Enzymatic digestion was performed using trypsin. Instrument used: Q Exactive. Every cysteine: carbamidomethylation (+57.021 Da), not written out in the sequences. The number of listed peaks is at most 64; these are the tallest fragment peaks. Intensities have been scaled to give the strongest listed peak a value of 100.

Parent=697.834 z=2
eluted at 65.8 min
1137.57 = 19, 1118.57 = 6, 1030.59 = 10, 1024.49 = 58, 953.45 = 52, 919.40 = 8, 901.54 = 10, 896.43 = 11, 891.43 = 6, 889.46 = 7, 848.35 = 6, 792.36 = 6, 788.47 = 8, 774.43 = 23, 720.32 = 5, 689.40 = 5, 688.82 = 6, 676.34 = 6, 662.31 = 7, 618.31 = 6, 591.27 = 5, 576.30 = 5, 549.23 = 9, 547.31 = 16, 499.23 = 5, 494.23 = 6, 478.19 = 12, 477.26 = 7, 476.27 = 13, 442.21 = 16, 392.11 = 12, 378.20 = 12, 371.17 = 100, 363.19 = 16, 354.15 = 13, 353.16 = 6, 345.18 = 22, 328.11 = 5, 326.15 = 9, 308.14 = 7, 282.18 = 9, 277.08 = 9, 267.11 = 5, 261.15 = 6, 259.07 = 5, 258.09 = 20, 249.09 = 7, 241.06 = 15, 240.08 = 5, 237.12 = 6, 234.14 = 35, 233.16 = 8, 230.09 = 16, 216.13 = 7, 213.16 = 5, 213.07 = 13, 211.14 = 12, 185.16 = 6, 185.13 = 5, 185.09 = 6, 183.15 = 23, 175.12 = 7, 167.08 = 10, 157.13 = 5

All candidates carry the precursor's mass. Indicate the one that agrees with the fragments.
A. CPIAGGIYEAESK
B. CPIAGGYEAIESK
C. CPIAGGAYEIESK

The answer is B, CPIAGGYEAIESK.

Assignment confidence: confident, 99%
Explained peaks: 157.13 internal IA-CO, 183.15 internal PI-CO, 185.13 internal IA, 211.14 internal PI, 216.13 y2-H2O, 230.09 a2, 234.14 y2, 240.08 b2-H2O, 258.09 b2, 282.18 internal PIA, 345.18 y3-H2O, 353.16 b3-H2O, 363.19 y3, 371.17 b3, 442.21 b4, 476.27 y4, 499.23 b5, 547.31 y5, 676.34 y6, 688.82 precursor-H2O++, 848.35 b8, 896.43 y8, 919.40 b9, 953.45 y9, 1024.49 y10, 1137.57 y11